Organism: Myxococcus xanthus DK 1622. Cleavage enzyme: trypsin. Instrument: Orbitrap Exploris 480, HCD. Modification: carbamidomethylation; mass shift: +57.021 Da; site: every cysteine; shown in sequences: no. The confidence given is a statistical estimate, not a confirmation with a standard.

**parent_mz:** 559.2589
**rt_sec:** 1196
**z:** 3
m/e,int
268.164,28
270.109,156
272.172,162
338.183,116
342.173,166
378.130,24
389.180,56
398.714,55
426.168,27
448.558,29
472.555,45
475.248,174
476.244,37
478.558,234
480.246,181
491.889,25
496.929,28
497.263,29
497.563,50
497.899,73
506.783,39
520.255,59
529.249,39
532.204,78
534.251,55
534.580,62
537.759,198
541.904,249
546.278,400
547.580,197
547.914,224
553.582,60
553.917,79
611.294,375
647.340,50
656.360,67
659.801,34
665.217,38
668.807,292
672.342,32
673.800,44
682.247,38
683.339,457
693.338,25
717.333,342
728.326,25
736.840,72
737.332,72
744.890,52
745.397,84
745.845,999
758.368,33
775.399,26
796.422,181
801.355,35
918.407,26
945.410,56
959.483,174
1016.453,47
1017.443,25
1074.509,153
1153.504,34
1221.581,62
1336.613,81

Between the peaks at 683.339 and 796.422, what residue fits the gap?
gap=113.083; residue=leucine or isoleucine (L/I); residue mass=113.084

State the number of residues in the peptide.
The peptide is 14 residues long.

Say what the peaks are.
338.183 → y2 +YR
546.278 → y4 +AH
683.339 → y5 +H
342.173 → y5^2+
796.422 → y6 +L
398.714 → y6^2+
959.483 → y7 +Y
480.246 → y7^2+
1074.509 → y8 +D
537.759 → y8^2+
1221.581 → y9 +F
611.294 → y9^2+
1336.613 → y10 +D
668.807 → y10^2+
717.333 → y11^2+ +P
478.558 → y11^3+
745.845 → y12^2+ +G
497.563 → y12^3+
529.249 → y4-NH3
659.801 → y10-H2O^2+
736.840 → y12-H2O^2+
737.332 → y12-NH3^2+
801.355 → y13-NH3^2+
553.582 → parent-NH3^3+
270.109 → internal GPD
378.130 → internal DFD
426.168 → internal FDY
497.899 → y12^3+ M+1
553.917 → parent-NH3^3+ M+1

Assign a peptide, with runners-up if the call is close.
  GQGPDFDYLHAHYR 99%
Another precursor seems to contribute: FRDTPKPGILEGFQDEQKK, charge 4, m/z 559.04; its peaks: b4 520.255, y5 647.340, b6 745.397, y6 775.399